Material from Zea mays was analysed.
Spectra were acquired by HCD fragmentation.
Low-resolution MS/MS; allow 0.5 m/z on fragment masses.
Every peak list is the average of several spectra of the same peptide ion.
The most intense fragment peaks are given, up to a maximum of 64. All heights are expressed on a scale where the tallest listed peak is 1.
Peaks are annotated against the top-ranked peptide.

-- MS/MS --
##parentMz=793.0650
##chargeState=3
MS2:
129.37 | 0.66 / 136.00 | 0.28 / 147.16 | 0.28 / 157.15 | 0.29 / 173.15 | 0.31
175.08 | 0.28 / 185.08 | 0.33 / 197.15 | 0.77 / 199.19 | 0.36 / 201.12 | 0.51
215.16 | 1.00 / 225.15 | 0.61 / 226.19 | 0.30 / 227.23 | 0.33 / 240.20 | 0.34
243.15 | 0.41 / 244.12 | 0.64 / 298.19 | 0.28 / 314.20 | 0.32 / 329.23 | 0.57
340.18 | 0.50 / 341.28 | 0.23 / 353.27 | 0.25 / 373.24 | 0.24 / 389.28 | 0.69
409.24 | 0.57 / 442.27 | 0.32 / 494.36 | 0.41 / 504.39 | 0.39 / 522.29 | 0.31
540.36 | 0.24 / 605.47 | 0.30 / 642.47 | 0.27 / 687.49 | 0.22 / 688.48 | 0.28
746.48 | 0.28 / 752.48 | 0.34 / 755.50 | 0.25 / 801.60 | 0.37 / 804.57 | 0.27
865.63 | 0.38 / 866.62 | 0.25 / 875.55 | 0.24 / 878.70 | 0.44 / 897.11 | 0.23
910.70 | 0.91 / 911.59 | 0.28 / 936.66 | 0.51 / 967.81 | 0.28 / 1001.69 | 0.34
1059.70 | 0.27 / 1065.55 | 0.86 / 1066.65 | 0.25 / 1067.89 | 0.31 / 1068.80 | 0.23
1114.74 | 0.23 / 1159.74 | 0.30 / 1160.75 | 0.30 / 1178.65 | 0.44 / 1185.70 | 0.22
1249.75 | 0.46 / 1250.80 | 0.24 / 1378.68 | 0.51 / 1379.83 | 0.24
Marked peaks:
147.16 y1 +K
389.28 y4 +GGK
504.39 y5 +N(+0.98)
605.47 y6 +T
752.48 y7 +M(+15.99)
865.63 y8 +L
936.66 y9 +A
1065.55 y10 +E
1178.65 y11 +I
1249.75 y12 +A
1378.68 y13 +E
746.48 y14²⁺ +I
910.70 y17²⁺ +AEQ
1067.89 y20²⁺ +DSI
243.15 b2 +EL
314.20 y3-H2O
225.15 b2-H2O
340.18 b3-H2O
540.36 b5-H2O
804.57 b15-H2O²⁺
215.16 a2
866.62 y8 iso1
1066.65 y10 iso1
1250.80 y12 iso1
1379.83 y13 iso1
Assignment: ELDSIAEQIEAIEALM(+15.99)TN(+0.98)GGKK
Confidence: very strong
Share of listed intensity explained: 45%
Backbone bonds with an ion: 14 of 21
Order not shown by the fragments: E1-L2, D3-I5, A6-Q8, G19-K21